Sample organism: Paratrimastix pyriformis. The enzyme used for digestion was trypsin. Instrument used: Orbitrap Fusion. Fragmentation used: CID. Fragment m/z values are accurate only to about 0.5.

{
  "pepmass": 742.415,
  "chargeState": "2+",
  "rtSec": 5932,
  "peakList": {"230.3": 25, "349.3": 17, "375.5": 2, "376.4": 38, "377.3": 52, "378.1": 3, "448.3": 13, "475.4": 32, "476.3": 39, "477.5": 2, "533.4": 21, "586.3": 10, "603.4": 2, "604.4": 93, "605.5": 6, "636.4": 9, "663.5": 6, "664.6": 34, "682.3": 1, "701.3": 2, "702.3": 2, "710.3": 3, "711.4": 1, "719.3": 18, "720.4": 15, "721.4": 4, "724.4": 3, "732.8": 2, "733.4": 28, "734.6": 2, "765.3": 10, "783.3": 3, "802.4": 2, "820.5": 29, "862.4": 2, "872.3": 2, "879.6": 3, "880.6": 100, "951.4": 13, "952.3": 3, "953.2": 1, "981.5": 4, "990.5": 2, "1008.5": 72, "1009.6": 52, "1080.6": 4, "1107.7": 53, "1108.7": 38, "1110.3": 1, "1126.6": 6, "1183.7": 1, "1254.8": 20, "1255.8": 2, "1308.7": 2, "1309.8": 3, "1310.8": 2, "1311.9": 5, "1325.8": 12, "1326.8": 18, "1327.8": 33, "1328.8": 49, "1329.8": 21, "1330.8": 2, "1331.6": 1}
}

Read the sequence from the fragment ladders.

With a charge of 2+, the precursor at m/z 742.415 amounts to 1482.815 Da as a neutral molecule.

y ladder as read from the C-terminus, with water plus a proton (19.018) as the base:
y1 376.4: +357.4 = K(+229.16)
y2 475.4: +99.0 = V
y3 604.4: +129.0 = E
y4 719.3: +114.9 = D
y5 820.5: +101.2 = T
y6 951.4: +130.9 = M
y7 1008.5: +57.1 = G
y8 1107.7: +99.2 = V
Delta mass, final y ion to intact peptide (MH+): 376.1 = F with the terminal +229.16

b series, read from the N-terminus, starting from a proton (1.007):
b1 377.3: +376.3 = F with the terminal +229.16
b2 476.3: +99.0 = V
b3 533.4: +57.1 = G
b4 664.6: +131.2 = M
b5 765.3: +100.7 = T
b6 880.6: +115.3 = D
Taking water and the last b ion from MH+ leaves 585.2 = a gap of unknown composition

The peptide in the match is (+229.16)-FVGMTDEVK(+229.16), at 1482.816 Da by calculation.

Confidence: 99%
Explained peaks:
349.3	a1
376.4	y1
377.3	b1
378.1	b1 M+1
448.3	a2
475.4	y2
476.3	b2
477.5	b2 M+1
533.4	b3
586.3	y3-H2O
604.4	y3
605.5	y3 M+1
636.4	a4
664.6	b4
719.3	y4
733.4	precursor-H2O++
765.3	b5
820.5	y5
862.4	b6-H2O
880.6	b6
951.4	y6
952.3	y6 M+1
981.5	a7
990.5	y7-H2O
1008.5	y7
1009.6	y7 M+1
1080.6	a8
1107.7	y8
1108.7	y8 M+1